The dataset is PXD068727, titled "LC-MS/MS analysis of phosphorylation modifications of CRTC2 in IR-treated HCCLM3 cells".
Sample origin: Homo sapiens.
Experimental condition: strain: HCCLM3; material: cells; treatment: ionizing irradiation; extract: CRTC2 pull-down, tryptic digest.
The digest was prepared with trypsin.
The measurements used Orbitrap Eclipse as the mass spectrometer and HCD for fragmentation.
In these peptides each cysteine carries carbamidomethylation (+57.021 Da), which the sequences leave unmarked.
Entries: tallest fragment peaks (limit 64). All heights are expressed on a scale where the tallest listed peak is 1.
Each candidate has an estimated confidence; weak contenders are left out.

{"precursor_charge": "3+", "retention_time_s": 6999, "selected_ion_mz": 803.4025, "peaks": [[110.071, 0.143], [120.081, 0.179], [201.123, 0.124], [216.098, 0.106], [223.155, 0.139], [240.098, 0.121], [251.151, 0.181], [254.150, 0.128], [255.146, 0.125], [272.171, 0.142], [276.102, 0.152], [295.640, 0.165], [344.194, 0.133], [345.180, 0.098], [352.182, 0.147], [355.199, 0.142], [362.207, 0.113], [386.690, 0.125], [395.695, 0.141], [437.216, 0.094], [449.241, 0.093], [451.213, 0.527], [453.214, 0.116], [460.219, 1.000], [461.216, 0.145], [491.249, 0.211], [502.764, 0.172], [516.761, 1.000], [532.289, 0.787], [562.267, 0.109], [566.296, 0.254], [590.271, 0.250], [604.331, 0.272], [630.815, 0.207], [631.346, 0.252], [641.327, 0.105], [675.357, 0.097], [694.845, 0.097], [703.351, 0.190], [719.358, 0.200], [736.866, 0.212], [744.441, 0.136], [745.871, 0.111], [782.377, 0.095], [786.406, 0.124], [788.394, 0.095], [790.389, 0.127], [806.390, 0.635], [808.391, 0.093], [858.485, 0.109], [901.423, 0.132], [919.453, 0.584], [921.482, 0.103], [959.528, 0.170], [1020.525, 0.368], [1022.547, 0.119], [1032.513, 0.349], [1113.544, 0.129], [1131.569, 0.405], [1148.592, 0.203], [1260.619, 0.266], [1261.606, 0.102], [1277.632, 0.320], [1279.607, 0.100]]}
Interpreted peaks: 110.071 is immonium H, 201.123 is int LS, 216.098 is int QS, 223.155 is a(2), 251.151 is b(2), 295.640 is b(5) 2+, 344.194 is y(3)-H2O, 345.180 is y(3)-NH3, 352.182 is b(6) 2+, 362.207 is y(3), 386.690 is b(7)-H2O 2+, 395.695 is b(7) 2+, 451.213 is b(8)-H2O 2+, 453.214 is b(4), 460.219 is b(8) 2+, 491.249 is y(4), 516.761 is b(9) 2+, 566.296 is b(10) 2+, 590.271 is b(5), 604.331 is y(5), 630.815 is b(11) 2+, 675.357 is a(6), 694.845 is b(12) 2+, 703.351 is b(6), 719.358 is y(6), 736.866 is b(13)-NH3 2+, 788.394 is y(7)-H2O, 790.389 is b(7), 806.390 is y(7), 901.423 is b(8)-H2O, 1020.525 is y(9), 1032.513 is b(9), 1131.569 is b(10), 1148.592 is y(10), 1260.619 is b(11), 1277.632 is y(11)
Sequences that fit:
1. HLSDHLSELVEQTLSDLEQSK [very strong, 99%]
PTMs: none | Elemental formula: C102H166N28O39 | Monoisotopic mass: 2407.1867 Da | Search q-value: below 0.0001 | Source protein: U5 small nuclear ribonucleoprotein 200 kDa helicase (SNRNP200, O75643) | Species: Homo sapiens | Residues whose order the peaks leave open: H1-L2, S3-D4, T13-L14, Q19-K21